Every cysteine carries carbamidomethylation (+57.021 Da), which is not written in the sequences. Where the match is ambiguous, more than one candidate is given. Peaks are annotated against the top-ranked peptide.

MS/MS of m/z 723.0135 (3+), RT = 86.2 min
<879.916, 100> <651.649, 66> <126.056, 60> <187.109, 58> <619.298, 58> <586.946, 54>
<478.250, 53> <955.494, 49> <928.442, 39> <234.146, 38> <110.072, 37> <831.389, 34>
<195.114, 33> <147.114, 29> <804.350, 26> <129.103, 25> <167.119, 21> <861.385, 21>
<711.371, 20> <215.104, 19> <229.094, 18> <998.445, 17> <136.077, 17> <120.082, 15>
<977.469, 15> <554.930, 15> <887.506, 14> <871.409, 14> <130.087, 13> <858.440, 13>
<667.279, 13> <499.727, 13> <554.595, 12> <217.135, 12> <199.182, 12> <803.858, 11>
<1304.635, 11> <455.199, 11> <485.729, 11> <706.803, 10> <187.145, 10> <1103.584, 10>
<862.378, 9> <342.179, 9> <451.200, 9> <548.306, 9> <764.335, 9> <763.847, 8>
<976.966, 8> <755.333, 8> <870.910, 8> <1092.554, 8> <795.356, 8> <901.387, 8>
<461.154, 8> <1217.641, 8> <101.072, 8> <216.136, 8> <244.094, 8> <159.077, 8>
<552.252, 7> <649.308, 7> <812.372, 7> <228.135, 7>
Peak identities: y1 at 147.114, y2 at 234.146, y5 at 548.306, y6 at 711.371, y7 at 858.440, y8 at 955.494, y8^2 at 478.250, y9 at 1092.554, y11 at 1304.635, y14^2 at 831.389, y15^2 at 879.916, y16^2 at 928.442, y16^3 at 619.298, y17^2 at 976.966, y17^3 at 651.649, b2 at 215.104, y1-H2O at 129.103, y1-NH3 at 130.087, y2-H2O at 216.136, y15-H2O^2 at 870.910, y15-NH3^2 at 871.409, a2 at 187.109, int. PP-CO at 167.119, int. PP at 195.114, int. NI at 228.135, int. PPME at 455.199, int. PPPME at 552.252, int. PPPPME at 649.308, int. PPMEPD at 667.279, H immonium at 110.072, F immonium at 120.082, Y immonium at 136.077, y17^2 13C at 977.469
Rank 1: DVPPPPMEPDHPFYSNISK
Confidence: very high, 99%
Competing matches: none close
Modifications: none; Monoisotopic mass: 2166.0092 Da; Precursor error: +4.4 ppm; Bond coverage: 12 of 18; Observed mass: 2166.019 Da; Order not shown by the fragments: D1-V2, P6-E8, P9-D10, S15-I17

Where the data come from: The sample is from Homo sapiens. MS/MS fragmentation: HCD.